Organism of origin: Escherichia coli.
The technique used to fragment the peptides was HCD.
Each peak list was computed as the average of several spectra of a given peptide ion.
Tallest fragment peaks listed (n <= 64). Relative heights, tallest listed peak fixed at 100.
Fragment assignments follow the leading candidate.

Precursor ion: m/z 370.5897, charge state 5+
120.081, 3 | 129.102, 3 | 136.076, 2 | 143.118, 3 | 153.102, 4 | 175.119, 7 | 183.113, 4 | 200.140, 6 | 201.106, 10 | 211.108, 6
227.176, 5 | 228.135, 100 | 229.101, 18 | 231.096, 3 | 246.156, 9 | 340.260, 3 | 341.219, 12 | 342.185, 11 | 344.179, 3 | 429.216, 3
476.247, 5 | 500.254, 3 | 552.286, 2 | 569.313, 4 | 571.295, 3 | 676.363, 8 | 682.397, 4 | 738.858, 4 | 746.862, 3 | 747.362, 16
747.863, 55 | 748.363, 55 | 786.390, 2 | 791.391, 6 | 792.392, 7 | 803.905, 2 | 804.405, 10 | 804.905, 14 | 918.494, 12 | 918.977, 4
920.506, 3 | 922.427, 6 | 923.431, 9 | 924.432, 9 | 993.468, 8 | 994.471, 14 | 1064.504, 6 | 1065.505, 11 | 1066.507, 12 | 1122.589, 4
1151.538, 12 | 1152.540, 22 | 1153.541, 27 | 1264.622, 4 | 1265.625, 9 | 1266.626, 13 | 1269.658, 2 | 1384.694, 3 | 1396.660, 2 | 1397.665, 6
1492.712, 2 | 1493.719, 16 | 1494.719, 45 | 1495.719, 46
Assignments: y1 175.119, a2 200.140, b2-17 211.108, b2 228.135, y2 246.156, b3 341.219, y4 476.247, y6 676.363, y7 791.391, y8 922.427, y9 993.468, y10 1064.504, y11 1151.538, y12 1264.622
What it could be:
#1 LNIPM(ox)LSAAMDTVTEAR, likely
#2 LNIPMLSAAM(ox)DTVTEAR, long shot